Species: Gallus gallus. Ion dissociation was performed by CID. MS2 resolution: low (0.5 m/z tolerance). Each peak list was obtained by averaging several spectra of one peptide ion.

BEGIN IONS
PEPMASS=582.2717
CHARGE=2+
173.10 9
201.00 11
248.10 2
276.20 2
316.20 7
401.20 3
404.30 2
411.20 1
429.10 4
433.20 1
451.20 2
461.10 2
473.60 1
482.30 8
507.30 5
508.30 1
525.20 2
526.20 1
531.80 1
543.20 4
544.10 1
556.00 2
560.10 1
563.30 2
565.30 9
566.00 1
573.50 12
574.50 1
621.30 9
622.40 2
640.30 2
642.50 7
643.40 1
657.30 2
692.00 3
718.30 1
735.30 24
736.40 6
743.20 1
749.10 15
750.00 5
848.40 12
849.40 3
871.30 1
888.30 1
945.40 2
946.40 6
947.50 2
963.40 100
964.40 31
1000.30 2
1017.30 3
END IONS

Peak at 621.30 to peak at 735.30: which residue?
Spacing 114.00 -> asparagine (N), residue mass 114.04.

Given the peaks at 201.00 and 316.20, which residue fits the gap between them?
The two peaks differ by 115.20; this matches aspartate (D), residue mass 115.03.

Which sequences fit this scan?
TVDLNNCQEK (confident)

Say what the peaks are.
173.10 → a2
201.00 → b2
316.20 → b3
401.20 → a4
429.10 → b4
482.30 → y8²⁺
507.30 → y4
508.30 → y4 13C
543.20 → b5
544.10 → b5 13C
573.50 → prec-H2O²⁺
621.30 → y5
622.40 → y5 13C
735.30 → y6
736.40 → y6 13C
848.40 → y7
849.40 → y7 13C
946.40 → y8-NH3
947.50 → y8-NH3 13C
963.40 → y8
964.40 → y8 13C
1017.30 → b9